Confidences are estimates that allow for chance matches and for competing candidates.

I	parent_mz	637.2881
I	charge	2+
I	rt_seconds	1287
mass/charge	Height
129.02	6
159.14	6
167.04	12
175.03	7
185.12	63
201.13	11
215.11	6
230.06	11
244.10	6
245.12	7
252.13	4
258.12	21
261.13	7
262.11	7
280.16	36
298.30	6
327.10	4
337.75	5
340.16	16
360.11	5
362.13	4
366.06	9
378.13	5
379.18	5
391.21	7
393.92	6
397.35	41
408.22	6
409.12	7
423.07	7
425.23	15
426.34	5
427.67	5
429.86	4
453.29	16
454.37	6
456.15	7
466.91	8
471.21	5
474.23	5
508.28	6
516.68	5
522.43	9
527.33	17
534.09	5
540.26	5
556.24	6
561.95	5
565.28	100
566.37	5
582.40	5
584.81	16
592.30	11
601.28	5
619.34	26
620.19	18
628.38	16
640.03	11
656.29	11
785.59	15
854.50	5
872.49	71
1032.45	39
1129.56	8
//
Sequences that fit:
#1 GSPC(cam)SEEAGTLR(+10) (0.99)
Calculated monoisotopic mass: 1272.5644 Da; Precursor error: -2.1 ppm; Bonds covered: 9 of 11; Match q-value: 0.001; Residues whose order the peaks leave open: G1-S2, G9-T10
Assigned peaks: 167.04 y_1-H2O; 185.12 y_1; 280.16 y_2-H2O; 298.30 y_2; 456.15 y_4; 471.21 b_5-H2O; 527.33 y_5; 565.28 y_10²⁺; 628.38 precursor-H2O²⁺; 656.29 y_6; 785.59 y_7; 854.50 y_8-H2O; 872.49 y_8; 1032.45 y_9; 1129.56 y_10

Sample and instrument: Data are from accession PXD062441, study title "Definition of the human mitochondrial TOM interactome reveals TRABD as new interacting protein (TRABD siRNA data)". Species sampled: Homo sapiens. Experimental condition: strain: HEK293 Flp-In T-REx; material: whole cell lysate; medium: SILAC DMEM high glucose with 10% dialyzed FBS; time: 72 h after siRNA transfection; silac mix: TRABD siRNA versus non-targeting siRNA. Proteins were digested with trypsin. Acquisition details: instrument Orbitrap Ascend, fragmentation HCD. Fragments were measured at unit resolution, so match them within 0.5 m/z.